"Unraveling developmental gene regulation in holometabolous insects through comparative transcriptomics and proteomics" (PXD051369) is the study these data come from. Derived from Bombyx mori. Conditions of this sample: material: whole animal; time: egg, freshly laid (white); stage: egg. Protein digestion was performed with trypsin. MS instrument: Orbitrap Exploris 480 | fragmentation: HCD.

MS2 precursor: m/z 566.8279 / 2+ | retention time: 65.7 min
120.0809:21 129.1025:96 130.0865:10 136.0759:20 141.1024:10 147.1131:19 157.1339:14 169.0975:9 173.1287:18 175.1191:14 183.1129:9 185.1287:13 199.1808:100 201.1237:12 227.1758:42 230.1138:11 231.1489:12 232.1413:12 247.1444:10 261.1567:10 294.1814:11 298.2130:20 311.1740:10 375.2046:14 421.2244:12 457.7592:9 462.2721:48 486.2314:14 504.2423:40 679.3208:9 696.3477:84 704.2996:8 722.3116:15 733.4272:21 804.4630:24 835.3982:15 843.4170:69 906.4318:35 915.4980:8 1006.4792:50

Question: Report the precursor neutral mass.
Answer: 1131.641 Da, calculated as (m/z − 1.00728) × 2.

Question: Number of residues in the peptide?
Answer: 11 residues.

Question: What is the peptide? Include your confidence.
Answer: VTQAGTLPAFK, 0.90

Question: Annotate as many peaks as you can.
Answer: 120.08 F immonium | 129.10 y1-H2O | 130.09 y1-NH3 | 147.11 y1 | 173.13 a2 | 183.11 b2-H2O | 201.12 b2 | 230.11 internal AGT | 294.18 y2 | 311.17 b3-H2O | 457.76 y9-H2O++ | 462.27 y4 | 733.43 y7 | 804.46 y8 | 915.50 y9-NH3

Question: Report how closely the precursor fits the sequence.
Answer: Error in ppm: +11.0 (calculated m/z 566.8217).